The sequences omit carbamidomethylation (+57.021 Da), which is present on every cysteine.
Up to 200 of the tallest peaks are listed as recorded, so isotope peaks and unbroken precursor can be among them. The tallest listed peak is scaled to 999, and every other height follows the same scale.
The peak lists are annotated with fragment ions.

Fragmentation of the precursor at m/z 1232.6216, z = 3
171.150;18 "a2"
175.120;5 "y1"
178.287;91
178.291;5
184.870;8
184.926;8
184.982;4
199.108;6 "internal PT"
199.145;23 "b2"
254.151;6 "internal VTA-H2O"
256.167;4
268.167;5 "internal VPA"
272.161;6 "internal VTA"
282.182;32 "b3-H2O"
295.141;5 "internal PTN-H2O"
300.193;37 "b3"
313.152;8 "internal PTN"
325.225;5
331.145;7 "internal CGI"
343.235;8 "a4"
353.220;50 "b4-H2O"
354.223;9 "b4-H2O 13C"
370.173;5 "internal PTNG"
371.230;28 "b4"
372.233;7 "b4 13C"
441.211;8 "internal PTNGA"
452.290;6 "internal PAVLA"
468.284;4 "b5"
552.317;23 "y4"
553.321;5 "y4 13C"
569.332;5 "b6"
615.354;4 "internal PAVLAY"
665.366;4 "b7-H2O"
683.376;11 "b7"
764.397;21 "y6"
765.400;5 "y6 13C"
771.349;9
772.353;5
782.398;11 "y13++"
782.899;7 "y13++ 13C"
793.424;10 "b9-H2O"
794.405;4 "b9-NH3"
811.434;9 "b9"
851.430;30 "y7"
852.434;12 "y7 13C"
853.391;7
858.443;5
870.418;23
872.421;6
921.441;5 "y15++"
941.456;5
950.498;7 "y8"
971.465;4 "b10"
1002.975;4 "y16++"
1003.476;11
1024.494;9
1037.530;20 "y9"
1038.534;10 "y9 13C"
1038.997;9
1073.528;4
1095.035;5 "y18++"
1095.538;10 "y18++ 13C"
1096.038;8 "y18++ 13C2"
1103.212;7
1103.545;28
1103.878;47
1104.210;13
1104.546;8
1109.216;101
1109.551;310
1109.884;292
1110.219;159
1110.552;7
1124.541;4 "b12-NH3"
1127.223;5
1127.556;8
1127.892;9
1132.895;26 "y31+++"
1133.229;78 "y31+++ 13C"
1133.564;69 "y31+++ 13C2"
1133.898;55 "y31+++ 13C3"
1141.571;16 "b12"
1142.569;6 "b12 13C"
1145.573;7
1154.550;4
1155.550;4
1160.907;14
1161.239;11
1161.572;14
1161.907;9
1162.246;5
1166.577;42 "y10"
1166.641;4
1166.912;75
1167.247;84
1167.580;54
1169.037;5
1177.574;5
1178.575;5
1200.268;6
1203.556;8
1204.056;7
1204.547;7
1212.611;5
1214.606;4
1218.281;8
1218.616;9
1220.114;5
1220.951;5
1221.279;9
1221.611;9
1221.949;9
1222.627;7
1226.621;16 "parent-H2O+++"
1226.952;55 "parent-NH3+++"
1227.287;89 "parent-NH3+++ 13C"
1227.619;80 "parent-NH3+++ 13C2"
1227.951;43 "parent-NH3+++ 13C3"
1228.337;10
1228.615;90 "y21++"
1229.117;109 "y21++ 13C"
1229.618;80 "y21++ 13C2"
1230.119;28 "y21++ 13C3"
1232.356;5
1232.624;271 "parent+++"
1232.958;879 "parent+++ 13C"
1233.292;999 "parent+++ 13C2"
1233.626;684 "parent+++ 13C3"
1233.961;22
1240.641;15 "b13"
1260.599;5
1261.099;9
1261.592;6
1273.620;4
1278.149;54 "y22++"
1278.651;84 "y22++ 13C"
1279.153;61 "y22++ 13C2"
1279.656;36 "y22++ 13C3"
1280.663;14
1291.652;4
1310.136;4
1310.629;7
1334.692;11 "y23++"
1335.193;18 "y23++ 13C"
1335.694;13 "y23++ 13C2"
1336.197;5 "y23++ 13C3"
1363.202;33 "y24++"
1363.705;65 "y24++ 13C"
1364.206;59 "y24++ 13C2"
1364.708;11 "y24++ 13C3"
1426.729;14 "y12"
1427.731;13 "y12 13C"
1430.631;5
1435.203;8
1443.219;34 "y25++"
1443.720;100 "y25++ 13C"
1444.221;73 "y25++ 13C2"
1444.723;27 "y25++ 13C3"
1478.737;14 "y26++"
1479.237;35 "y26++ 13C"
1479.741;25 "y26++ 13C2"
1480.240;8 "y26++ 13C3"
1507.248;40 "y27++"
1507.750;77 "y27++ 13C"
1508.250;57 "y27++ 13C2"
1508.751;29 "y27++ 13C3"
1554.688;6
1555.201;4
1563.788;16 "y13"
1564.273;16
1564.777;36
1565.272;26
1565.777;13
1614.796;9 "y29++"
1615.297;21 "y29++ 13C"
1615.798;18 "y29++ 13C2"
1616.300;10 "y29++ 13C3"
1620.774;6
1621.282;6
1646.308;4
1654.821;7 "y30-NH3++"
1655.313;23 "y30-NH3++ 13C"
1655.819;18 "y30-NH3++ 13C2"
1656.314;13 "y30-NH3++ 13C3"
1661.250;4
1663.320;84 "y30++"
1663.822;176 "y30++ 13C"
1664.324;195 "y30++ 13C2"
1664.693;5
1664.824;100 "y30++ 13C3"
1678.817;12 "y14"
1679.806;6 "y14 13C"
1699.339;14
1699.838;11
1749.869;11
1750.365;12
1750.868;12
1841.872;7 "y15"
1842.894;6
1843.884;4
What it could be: {"VVTAPTNGACGIVPAVLAYYDHFIESVSPDIYTR": "confident"}
Mods: only the fixed ones
Chemical formula: C168H255N41O51S
Mass error: +2.4 ppm
Intensity explained: 76%
Backbone bonds with an ion: 25 of 33
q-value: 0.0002
Protein match: L-serine dehydratase 1 (sdaA, P16095)
Neutral mass: 3694.843 Da

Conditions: The sample under study is from Escherichia coli. Experimental condition: fraction: peptide SEC fraction 6. Digest: trypsin. Acquisition details: instrument Orbitrap Fusion Lumos, fragmentation HCD.